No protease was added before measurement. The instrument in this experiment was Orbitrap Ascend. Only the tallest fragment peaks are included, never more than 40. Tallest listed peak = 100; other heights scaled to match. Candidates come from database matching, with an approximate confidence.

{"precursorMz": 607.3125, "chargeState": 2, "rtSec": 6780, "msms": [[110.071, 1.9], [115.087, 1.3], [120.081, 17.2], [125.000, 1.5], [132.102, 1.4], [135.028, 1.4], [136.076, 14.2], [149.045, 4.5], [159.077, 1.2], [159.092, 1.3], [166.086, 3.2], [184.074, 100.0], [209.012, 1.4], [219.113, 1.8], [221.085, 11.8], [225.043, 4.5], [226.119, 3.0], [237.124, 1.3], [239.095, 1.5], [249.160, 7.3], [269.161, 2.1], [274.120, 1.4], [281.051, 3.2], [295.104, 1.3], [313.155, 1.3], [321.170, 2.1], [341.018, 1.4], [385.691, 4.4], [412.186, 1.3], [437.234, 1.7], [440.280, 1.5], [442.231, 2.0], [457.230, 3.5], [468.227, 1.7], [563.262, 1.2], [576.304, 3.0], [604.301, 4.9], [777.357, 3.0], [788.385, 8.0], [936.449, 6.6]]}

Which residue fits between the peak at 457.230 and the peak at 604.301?
gap=147.071; residue=phenylalanine (F); residue mass=147.068

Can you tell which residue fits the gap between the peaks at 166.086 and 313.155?
A residue mass of 147.068, that of phenylalanine (F), matches the observed gap of 147.069.

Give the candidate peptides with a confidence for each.
RYHFPSLFF - 98%

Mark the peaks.
120.081	F immonium
136.076	Y immonium
788.385	b6
604.301	b4
385.691	b6-H2O(2+)
457.230	b3
166.086	y1
576.304	a4
442.231	b7-H2O(2+)
110.071	H immonium
313.155	y2

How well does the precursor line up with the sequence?
By calculation the m/z is 607.3113, which means an error of +2.0 ppm.

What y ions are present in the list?
y1 and y2.

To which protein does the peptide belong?
Collagen alpha-1(XVIII) chain (COL18A1, P39060), residues 496 to 504.